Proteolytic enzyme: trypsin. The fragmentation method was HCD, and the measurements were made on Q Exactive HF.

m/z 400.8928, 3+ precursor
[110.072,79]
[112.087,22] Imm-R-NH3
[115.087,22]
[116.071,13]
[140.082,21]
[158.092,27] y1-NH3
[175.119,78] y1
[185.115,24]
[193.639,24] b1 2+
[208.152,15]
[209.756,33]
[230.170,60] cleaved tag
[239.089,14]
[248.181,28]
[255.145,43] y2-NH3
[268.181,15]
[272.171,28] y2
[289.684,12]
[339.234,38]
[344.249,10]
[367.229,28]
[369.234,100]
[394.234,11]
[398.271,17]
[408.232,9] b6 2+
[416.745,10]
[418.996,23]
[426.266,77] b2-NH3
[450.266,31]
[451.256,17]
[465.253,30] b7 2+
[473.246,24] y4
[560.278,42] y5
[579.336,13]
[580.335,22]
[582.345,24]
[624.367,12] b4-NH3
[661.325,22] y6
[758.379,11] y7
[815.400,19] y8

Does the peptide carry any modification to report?
Yes, the peptide bears a TMT 6/10/11-plex tag on the N-terminus.

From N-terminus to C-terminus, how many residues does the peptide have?
9 residues in total.

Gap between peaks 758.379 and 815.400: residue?
The peaks are 57.021 apart, matching glycine (G) with residue mass 57.021.

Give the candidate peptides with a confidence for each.
(+229.16)-RGPTSSNPR
P(correct): 99%
Not ruled out: none

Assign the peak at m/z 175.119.
What appears at m/z 175.119 is y1, namely the last residue (R), charge 1+.

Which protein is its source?
DNA mismatch repair protein Mlh1 (MLH1, P40692), residues 462 to 470.

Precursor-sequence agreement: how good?
Theoretical m/z 400.8931; mass error -0.7 ppm.